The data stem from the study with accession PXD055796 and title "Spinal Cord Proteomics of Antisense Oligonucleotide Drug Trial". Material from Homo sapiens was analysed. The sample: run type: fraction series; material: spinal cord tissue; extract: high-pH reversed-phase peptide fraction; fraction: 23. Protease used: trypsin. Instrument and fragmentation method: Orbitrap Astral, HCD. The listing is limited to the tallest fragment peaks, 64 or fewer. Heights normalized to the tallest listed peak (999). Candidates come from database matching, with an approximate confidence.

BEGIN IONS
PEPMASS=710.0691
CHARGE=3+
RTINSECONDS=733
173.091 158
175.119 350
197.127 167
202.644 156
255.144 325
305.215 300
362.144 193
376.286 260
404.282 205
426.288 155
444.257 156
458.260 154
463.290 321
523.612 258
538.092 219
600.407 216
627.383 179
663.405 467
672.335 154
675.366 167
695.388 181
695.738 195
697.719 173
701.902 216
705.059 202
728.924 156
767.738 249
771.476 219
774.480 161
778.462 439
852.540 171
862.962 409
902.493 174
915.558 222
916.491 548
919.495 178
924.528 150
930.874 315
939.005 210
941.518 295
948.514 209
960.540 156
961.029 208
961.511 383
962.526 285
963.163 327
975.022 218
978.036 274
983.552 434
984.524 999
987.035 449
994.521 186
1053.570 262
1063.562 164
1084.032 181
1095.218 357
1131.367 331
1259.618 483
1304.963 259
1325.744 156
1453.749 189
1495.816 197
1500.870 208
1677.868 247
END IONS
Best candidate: (+304.21)-VPVLRPMDLMVEATPR
How sure: very strong
PTMs: a TMTpro tag on the N-terminus | Chemical formula: C88[13C]7H163N23[15N]2O25S2 | Monoisotopic mass: 2127.1869 Da | Error: -0.7 ppm | Backbone bonds with an ion: 9 of 15 | Organism: Homo sapiens | Observed mass: 2127.185 Da
What each peak is:
y1 175.119
y2-NH3 255.144
intact tag 305.215
a1 376.286
b1 404.282
b5-H2O++ 426.288
y4 444.257
b3 600.407
b9++ 663.405
b10++ 728.924
b11++ 778.462
y15++ 862.962
y8 916.491
y11 1259.618